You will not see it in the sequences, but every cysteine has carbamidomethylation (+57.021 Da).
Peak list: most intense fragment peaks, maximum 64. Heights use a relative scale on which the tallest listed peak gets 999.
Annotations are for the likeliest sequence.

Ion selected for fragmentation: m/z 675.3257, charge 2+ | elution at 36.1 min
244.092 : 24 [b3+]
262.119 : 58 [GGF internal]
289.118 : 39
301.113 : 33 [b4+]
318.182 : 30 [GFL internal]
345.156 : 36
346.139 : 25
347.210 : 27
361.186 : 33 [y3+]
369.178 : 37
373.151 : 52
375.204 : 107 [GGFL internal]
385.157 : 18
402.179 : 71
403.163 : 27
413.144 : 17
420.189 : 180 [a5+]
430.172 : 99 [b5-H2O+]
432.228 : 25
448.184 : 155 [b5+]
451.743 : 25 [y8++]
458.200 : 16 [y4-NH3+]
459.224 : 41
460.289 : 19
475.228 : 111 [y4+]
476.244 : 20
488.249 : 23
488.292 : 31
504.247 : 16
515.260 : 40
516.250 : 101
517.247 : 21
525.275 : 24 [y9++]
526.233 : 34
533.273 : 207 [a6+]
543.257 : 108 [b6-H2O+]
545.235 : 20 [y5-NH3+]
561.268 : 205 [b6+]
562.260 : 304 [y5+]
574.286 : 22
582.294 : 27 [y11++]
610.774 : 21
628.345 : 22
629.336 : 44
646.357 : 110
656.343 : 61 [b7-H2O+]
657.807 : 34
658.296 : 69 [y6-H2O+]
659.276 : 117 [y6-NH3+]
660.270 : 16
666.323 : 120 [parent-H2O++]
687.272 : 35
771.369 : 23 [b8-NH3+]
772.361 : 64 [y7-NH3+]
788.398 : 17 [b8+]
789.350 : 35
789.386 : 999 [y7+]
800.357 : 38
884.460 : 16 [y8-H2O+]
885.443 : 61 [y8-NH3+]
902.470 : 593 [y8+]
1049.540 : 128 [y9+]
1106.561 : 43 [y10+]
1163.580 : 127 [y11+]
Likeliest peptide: GEGGFLINSNGER
Est. probability: 0.99
Mods: none
Elemental formula: C56H88N18O21
Explained intensity: 79%
Bond coverage: 8 of 12
Measured neutral mass: 1348.637 Da
Order taken from the database: G1-E2, I7-N8, G11-R13

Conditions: Origin (species): Adineta vaga. Sample details: material: whole animal soluble protein extract. Proteolysis was carried out with trypsin. Instrument used: timsTOF Pro.